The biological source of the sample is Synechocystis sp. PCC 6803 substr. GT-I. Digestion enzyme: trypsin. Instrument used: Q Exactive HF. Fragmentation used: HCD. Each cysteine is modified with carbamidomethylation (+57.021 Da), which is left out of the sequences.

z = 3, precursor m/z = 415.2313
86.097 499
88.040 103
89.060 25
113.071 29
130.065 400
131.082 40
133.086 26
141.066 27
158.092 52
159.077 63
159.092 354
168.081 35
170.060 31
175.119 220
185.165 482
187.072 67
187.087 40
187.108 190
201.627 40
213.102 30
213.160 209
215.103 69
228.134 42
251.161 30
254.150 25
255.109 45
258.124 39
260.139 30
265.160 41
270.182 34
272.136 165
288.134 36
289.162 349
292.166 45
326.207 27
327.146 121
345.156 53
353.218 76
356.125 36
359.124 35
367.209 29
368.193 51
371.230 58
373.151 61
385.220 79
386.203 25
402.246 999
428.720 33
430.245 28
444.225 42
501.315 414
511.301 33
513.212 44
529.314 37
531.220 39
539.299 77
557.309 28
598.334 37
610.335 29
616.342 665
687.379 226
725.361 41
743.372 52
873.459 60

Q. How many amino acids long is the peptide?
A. 11 residues.

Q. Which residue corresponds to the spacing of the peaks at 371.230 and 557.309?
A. The gap comes to 186.079. The residue that fits is tryptophan (W), residue mass 186.079.

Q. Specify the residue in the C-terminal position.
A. R = arginine.

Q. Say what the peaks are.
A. imm. L/I (86.097) | imm. D (88.040) | int GT-CO (131.082) | int GT-H2O (141.066) | y1-NH3 (158.092) | int GT (159.077) | imm. W (159.092) | y1 (175.119) | a2 (185.165) | int AD (187.072) | int DV-CO (187.108) | y3(2+) (201.627) | b2 (213.160) | int DV (215.103) | int LN (228.134) | y4(2+) (251.161) | int WA (258.124) | int TW-CO (260.139) | b3 (270.182) | y2-NH3 (272.136) | int TW (288.134) | y2 (289.162) | int GTW-H2O (327.146) | int GTW (345.156) | b4-H2O (353.218) | b4 (371.230) | int WAD (373.151) | y3-NH3 (385.220) | y3 (402.246) | y7-NH3(2+) (428.720) | y4 (501.315) | a5 (529.314) | b5-H2O (539.299) | b5 (557.309) | y5-H2O (598.334) | b6-H2O (610.335) | y5 (616.342) | y6 (687.379) | b7-H2O (725.361) | b7 (743.372) | y7 (873.459)

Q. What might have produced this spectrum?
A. VIGTWADVLNR
Probability correct: 99%